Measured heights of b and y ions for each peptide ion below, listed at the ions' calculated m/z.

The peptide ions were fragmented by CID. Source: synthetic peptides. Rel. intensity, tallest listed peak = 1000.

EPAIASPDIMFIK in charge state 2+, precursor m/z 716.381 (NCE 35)
m/z 1302.713 | rel_int 2 | label y12
m/z 1285.650 | rel_int 20 | label b12
m/z 1205.660 | rel_int 19 | label y11
m/z 1172.566 | rel_int 22 | label b11
m/z 1134.623 | rel_int 31 | label y10
m/z 1025.497 | rel_int 10 | label b10
m/z 1021.539 | rel_int 1000 | label y9
m/z 950.502 | rel_int 972 | label y8
m/z 894.457 | rel_int 10 | label b9
m/z 863.470 | rel_int 598 | label y7
m/z 781.373 | rel_int 18 | label b8
m/z 766.417 | rel_int 18 | label y6
m/z 666.346 | rel_int 12 | label b7
m/z 651.390 | rel_int 53 | label y5
m/z 603.334 | rel_int 54 | label y11++
m/z 569.293 | rel_int 41 | label b6
m/z 538.306 | rel_int 76 | label y4
m/z 511.273 | rel_int 3 | label y9++
m/z 482.261 | rel_int 38 | label b5
m/z 475.754 | rel_int 8 | label y8++
m/z 432.238 | rel_int 10 | label y7++
m/z 411.224 | rel_int 34 | label b4
m/z 407.265 | rel_int 58 | label y3
m/z 298.140 | rel_int 11 | label b3
m/z 260.197 | rel_int 15 | label y2
m/z 227.103 | rel_int 8 | label b2

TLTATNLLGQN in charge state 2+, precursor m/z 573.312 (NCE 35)
m/z 1044.568 | rel_int 1 | label y10
m/z 1013.563 | rel_int 543 | label b10
m/z 931.484 | rel_int 51 | label y9
m/z 885.504 | rel_int 81 | label b9
m/z 830.437 | rel_int 173 | label y8
m/z 828.483 | rel_int 1000 | label b8
m/z 759.400 | rel_int 221 | label y7
m/z 715.398 | rel_int 569 | label b7
m/z 658.352 | rel_int 444 | label y6
m/z 602.314 | rel_int 183 | label b6
m/z 544.309 | rel_int 372 | label y5
m/z 488.271 | rel_int 268 | label b5
m/z 431.225 | rel_int 722 | label y4
m/z 387.224 | rel_int 69 | label b4
m/z 318.141 | rel_int 652 | label y3
m/z 316.187 | rel_int 70 | label b3
m/z 261.119 | rel_int 57 | label y2
m/z 215.139 | rel_int 39 | label b2

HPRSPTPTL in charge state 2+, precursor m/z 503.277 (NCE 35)
m/z 874.453 | rel_int 18 | label b8
m/z 868.489 | rel_int 1000 | label y8
m/z 773.405 | rel_int 4 | label b7
m/z 771.436 | rel_int 159 | label y7
m/z 676.353 | rel_int 245 | label b6
m/z 615.335 | rel_int 59 | label y6
m/z 575.305 | rel_int 7 | label b5
m/z 528.303 | rel_int 18 | label y5
m/z 478.252 | rel_int 21 | label b4
m/z 437.730 | rel_int 620 | label b8++
m/z 434.748 | rel_int 551 | label y8++
m/z 431.250 | rel_int 19 | label y4
m/z 391.220 | rel_int 13 | label b3
m/z 387.206 | rel_int 50 | label b7++
m/z 386.222 | rel_int 4 | label y7++
m/z 338.680 | rel_int 27 | label b6++
m/z 330.202 | rel_int 442 | label y3
m/z 288.156 | rel_int 6 | label b5++
m/z 239.630 | rel_int 3 | label b4++
m/z 235.119 | rel_int 150 | label b2
m/z 233.150 | rel_int 55 | label y2